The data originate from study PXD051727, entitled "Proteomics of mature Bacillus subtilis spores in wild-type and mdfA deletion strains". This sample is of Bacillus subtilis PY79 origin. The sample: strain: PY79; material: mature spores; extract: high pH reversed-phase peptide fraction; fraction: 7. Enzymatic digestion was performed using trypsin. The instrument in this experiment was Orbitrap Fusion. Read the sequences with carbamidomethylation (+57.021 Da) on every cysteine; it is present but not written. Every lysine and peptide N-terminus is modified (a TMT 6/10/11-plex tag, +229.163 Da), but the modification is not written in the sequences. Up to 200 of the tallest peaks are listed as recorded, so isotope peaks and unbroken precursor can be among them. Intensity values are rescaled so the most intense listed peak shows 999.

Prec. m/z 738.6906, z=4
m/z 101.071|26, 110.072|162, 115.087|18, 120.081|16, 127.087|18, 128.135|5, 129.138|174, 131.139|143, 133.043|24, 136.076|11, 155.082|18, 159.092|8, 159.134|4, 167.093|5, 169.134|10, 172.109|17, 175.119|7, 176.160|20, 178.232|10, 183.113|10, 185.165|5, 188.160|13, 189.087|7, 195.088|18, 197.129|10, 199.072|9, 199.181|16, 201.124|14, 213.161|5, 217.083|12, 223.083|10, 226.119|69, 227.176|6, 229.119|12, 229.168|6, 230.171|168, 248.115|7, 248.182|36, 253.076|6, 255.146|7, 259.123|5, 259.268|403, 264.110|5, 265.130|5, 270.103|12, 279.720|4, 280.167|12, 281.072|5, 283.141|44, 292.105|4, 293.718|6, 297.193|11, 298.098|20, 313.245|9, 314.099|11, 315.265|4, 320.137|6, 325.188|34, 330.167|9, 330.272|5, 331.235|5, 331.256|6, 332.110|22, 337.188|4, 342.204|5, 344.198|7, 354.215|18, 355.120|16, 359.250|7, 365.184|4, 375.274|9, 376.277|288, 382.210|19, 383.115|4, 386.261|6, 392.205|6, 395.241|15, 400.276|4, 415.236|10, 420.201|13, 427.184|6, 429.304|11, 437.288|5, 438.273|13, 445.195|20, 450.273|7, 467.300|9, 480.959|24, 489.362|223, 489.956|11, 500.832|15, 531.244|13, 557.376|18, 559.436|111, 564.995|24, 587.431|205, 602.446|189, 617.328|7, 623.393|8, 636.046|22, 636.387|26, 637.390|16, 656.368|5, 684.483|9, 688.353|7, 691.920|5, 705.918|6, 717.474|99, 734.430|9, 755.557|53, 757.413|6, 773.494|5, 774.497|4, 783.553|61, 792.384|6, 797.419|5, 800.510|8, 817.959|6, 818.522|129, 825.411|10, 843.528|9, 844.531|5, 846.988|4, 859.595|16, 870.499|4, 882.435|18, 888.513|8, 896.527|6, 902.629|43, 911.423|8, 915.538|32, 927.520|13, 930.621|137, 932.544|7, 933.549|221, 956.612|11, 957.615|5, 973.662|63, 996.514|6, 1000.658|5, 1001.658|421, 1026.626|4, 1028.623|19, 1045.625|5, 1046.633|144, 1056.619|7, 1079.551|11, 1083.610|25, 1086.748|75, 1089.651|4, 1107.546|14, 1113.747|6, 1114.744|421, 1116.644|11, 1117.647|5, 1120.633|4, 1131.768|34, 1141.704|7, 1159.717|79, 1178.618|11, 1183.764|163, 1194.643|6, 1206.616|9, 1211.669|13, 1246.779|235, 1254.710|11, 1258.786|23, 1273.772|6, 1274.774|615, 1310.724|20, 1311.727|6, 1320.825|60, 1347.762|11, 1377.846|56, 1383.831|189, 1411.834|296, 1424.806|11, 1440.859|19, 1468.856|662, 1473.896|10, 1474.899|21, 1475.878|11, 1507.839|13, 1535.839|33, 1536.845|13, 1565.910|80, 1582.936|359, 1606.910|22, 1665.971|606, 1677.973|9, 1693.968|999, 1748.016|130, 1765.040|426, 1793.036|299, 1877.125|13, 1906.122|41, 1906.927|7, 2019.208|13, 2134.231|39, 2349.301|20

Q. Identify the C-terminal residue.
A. K = lysine.

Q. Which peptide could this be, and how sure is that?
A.
#1 KPVFAICHGPQVLIDTDLLK - 99%

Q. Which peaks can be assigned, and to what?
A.
  101.07 immonium Q
  110.07 immonium H
  120.08 immonium F
  127.09 internal GP-CO
  128.14 reporter ion
  129.14 reporter ion
  131.14 reporter ion
  133.04 immonium C(cam)
  155.08 internal GP
  167.09 internal HG-CO
  169.13 internal PV-CO
  185.17 internal VL-CO
  189.09 internal DT-CO
  195.09 internal HG
  197.13 internal PV
  199.07 internal DT-H2O
  199.18 internal LI-CO
  201.12 internal ID-CO
  213.16 internal VL
  217.08 internal DT
  226.12 internal PQ
  227.18 internal LI
  229.12 internal ID
  230.17 intact tag
  270.10 internal CH-CO
  283.14 internal GPQ
  298.10 internal CH
  314.10 internal DTD-H2O
  325.19 internal PQV
  330.17 internal IDT
  332.11 internal DTD
  342.20 internal LID
  344.20 internal PVF
  355.12 internal CHG
  359.25 y1-NH3+
  376.28 y1+
  382.21 internal GPQV
  415.24 internal PVFA
  420.20 internal HGPQ
  438.27 internal PQVL
  445.20 internal IDTD
  489.36 y2+
  559.44 a1+
  587.43 b1+
  602.45 y3+
  636.05 b13+++
  684.48 b2+
  688.35 internal PVFAIC
  717.47 y4+
  734.43 p-NH3++++
  755.56 a3+
  783.55 b3+
  800.51 y5-H2O+
  818.52 y5+
  888.51 b12-NH3++
  902.63 a4+
  915.54 y6-H2O+
  930.62 b4+
  933.55 y6+
  973.66 a5+
  1001.66 b5+
  1028.62 y7-H2O+
  1046.63 y7+
  1086.75 a6+
  1114.74 b6+
  1141.70 y8-H2O+
  1159.72 y8+
  1246.78 a7+
  1258.79 y9+
  1274.77 b7+
  1383.83 a8+
  1411.83 b8+
  1440.86 a9+
  1468.86 b9+
  1565.91 b10+
  1665.97 a11+
  1677.97 y13+
  1693.97 b11+
  1765.04 a12+
  1793.04 b12+
  1906.12 b13+
  2019.21 b14+
  2134.23 b15+

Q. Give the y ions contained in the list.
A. y1, y2, y3, y4, y5, y6, y7, y8, y9 and y13.